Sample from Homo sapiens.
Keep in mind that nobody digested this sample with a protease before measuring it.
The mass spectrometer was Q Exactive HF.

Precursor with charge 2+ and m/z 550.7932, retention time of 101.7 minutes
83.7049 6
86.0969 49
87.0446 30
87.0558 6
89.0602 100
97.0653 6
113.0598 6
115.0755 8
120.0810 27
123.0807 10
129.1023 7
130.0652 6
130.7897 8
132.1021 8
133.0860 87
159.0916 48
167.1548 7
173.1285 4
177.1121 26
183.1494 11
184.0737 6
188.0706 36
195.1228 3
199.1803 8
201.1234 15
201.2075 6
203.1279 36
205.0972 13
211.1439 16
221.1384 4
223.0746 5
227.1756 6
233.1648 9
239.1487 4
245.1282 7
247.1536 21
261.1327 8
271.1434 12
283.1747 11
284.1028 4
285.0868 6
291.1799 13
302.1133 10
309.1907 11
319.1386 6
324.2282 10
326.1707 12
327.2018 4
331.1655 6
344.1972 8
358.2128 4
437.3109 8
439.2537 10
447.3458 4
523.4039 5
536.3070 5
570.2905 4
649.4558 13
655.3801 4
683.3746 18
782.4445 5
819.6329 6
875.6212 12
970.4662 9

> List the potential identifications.
LPLDPFVNW [very high]

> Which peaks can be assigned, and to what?
86.0969 -> imm(L/I), 159.0916 -> imm(W), 120.0810 -> imm(F), 683.3746 -> b(6), 211.1439 -> b(2), 205.0972 -> y(1), 326.1707 -> internal-PLD, 183.1494 -> a(2), 439.2537 -> b(4), 302.1133 -> y(2)-NH3, 324.2282 -> b(3), 970.4662 -> y(8)-NH3, 344.1972 -> internal-PFV, 319.1386 -> y(2), 87.0558 -> imm(N), 782.4445 -> b(7), 536.3070 -> b(5), 655.3801 -> a(6), 570.2905 -> internal-PLDPF

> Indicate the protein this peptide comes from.
Probable G-protein coupled receptor 160 (GPR160, Q9UJ42), residues 306 to 314.

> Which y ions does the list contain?
y1 and y2.

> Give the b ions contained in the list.
b2, b3, b4, b5, b6 and b7.